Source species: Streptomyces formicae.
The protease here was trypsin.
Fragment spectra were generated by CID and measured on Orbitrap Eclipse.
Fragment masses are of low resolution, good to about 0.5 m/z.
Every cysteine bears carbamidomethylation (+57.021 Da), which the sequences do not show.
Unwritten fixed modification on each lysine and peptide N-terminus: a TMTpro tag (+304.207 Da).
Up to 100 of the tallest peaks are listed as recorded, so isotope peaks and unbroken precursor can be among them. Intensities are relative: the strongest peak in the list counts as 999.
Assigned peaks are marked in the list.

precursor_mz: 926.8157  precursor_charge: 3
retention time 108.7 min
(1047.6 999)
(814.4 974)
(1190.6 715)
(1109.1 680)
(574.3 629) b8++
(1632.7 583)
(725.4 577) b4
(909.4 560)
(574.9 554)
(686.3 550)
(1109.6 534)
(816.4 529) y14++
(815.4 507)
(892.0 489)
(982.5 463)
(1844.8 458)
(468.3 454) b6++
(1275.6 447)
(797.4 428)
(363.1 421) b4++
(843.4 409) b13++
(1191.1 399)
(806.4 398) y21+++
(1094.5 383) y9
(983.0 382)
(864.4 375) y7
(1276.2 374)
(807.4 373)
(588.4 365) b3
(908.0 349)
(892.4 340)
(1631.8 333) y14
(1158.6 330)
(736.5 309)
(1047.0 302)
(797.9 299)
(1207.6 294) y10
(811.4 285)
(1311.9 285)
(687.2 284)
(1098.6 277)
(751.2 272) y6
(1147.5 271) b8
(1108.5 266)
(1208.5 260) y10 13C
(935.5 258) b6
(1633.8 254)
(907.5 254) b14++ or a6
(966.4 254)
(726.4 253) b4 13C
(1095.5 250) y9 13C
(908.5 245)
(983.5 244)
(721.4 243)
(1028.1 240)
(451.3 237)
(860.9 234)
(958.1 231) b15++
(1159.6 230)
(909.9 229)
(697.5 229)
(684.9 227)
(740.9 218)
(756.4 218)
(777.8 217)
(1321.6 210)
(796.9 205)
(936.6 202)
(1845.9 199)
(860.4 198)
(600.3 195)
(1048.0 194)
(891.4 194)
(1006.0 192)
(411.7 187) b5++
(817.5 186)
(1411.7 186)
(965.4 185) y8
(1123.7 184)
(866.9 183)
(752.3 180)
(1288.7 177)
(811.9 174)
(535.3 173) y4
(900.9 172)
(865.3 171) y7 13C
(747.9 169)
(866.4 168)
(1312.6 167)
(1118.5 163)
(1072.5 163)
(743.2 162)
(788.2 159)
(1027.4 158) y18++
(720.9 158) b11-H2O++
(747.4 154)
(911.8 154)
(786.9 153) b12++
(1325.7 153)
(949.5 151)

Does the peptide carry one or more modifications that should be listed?
None to report.

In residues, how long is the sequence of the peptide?
Number of residues: 22.

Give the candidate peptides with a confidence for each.
GPEHPLPDPLTLLETLTDECAR (secure)

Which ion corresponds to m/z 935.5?
The peak at m/z 935.5 belongs to b6, i.e. the first 6 residues (GPEHPL), charge 1+.

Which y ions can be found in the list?
y4, y6, y7, y8, y9, y10, y14, y18 and y21.

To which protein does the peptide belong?
DNA primase/polymerase bifunctional N-terminal domain-containing protein (KY5_2278c, A0A291Q703), residues 204 to 225.